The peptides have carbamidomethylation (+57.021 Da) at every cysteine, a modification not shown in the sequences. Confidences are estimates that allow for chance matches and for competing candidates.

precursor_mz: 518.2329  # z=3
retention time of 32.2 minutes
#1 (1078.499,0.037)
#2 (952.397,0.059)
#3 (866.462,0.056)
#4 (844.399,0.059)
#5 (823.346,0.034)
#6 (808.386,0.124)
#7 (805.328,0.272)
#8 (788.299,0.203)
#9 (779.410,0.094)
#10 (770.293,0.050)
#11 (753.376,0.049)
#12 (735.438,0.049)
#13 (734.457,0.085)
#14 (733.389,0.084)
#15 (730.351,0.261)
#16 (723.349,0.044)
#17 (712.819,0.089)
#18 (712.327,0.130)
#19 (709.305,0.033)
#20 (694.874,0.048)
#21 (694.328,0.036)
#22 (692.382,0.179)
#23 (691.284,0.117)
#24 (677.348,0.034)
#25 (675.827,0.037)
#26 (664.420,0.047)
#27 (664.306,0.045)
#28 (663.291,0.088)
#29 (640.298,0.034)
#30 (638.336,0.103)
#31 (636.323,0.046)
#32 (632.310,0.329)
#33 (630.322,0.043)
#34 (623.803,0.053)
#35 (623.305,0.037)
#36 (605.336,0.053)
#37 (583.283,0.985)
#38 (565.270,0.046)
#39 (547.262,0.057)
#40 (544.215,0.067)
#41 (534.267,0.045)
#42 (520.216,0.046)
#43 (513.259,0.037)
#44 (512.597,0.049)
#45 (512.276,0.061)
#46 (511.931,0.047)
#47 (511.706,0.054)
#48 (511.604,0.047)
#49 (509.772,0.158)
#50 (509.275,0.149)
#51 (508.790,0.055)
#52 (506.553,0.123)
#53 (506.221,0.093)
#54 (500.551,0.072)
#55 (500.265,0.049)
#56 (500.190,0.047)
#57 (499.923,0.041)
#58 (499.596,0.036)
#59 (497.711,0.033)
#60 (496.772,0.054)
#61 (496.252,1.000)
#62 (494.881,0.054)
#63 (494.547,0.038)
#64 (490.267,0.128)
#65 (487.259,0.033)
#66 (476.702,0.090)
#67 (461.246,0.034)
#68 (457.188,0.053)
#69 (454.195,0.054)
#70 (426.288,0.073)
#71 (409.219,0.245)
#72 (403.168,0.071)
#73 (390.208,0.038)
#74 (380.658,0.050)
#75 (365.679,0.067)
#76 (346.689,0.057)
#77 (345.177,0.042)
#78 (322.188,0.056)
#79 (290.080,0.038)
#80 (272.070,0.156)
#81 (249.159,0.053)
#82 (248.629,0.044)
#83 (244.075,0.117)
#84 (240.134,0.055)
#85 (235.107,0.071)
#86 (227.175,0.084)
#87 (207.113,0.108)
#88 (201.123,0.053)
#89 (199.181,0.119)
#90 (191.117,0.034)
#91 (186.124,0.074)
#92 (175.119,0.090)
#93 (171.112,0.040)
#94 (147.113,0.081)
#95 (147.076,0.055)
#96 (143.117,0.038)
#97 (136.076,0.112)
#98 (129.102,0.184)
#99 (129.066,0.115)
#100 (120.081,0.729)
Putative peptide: ECGKSFNFSSSFR (0.99)
Chemical formula: C67H97N19O22S
Monoisotopic mass: 1551.6776 Da
Backbone bonds with an ion: 10 of 12
Order taken from the database: G3-K4, S5-F6
Explained peaks:
* 175.119 = y1
* 322.188 = y2
* 409.219 = y3
* 496.252 = y4
* 248.629 = y4^2
* 583.283 = y5
* 730.351 = y6
* 365.679 = y6^2
* 844.399 = y7
* 1078.499 = y9
* 632.310 = y11^2
* 712.327 = y12^2
* 290.080 = b2
* 709.305 = b6
* 823.346 = b7
* 565.270 = y5-H2O
* 623.305 = y11-H2O^2
* 623.803 = y11-NH3^2
* 272.070 = b2-H2O
* 457.188 = b4-H2O
* 544.215 = b5-H2O
* 691.284 = b6-H2O
* 805.328 = b7-H2O
* 403.168 = b7-H2O^2
* 952.397 = b8-H2O
* 476.702 = b8-H2O^2
* 520.216 = b9-H2O^2
* 186.124 = int(GK)
* 207.113 = int(SF-CO)
* 235.107 = int(SF)
* 120.081 = imm. F

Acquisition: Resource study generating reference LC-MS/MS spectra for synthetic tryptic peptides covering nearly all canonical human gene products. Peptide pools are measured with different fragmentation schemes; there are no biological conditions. Recorded for this sample: run type: standard. The fragmentation method was HCD. Origin: chemical peptide synthesis.